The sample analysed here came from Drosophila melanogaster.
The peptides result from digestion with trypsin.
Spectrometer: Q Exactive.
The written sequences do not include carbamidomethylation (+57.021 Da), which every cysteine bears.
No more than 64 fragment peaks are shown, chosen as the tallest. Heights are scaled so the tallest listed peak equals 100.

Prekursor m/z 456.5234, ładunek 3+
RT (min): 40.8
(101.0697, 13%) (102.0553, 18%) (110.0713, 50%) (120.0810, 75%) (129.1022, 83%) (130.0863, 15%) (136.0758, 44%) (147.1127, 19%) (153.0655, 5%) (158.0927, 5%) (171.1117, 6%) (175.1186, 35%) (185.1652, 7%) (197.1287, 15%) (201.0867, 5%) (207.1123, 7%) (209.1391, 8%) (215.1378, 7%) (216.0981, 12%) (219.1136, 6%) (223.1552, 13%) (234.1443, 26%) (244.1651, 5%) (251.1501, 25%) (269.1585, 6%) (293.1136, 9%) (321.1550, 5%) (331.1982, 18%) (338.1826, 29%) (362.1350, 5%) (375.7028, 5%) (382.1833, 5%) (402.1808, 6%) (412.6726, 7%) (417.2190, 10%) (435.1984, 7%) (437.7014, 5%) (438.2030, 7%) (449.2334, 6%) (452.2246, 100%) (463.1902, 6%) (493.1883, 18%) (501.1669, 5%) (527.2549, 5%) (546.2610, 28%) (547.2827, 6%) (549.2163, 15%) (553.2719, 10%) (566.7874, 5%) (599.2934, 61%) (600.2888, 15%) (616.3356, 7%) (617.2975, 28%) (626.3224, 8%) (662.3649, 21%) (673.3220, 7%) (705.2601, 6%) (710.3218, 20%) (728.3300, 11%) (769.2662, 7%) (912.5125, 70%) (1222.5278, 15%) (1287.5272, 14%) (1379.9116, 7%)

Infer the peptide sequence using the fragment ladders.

Neutral precursor mass: 1366.548 Da, from m/z 456.5234 at charge 3+.

The y series goes from the C-terminus, and its starting value is water plus a proton (19.018):
y1 175.1186: +156.1008 = R
y2 338.1826: +163.0640 = Y
y3 452.2246: +114.0420 = N
y4 599.2934: +147.0688 = F
y5 728.3300: +129.0366 = E
From the final y ion to the full peptide (MH+): 639.23 = a stretch that the mass alone does not identify

Start at 1.007 (a proton) and follow the b series from the N-terminus:
b 493.1883: +492.1810 = a stretch that the mass alone does not identify
b 769.2662: +276.0779 = a mass that would fit E + M(+15.99)

From b 493.1883, y 728.3300 and the neutral mass: 147.04 = M(+15.99)

Together the steps give (492.1810 Da)M(+15.99)EFNYR, with each open stretch written as its mass.

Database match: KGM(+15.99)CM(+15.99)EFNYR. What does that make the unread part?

The gap of 492.1810 is KGM(+15.99)C(+57.02), calculated 492.182.
Whole peptide: calculated 1366.547 Da, measured 1366.548.

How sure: 0.99
Assigned peaks: 102.0553 is imm E; 120.0810 is imm F; 136.0758 is imm Y; 158.0927 is y1-NH3; 175.1186 is y1; 269.1585 is b3-CH4SO; 321.1550 is y2-NH3; 338.1826 is y2; 435.1984 is y3-NH3; 452.2246 is y3; 493.1883 is b4; 599.2934 is y4; 710.3218 is y5-H2O; 728.3300 is y5; 769.2662 is b6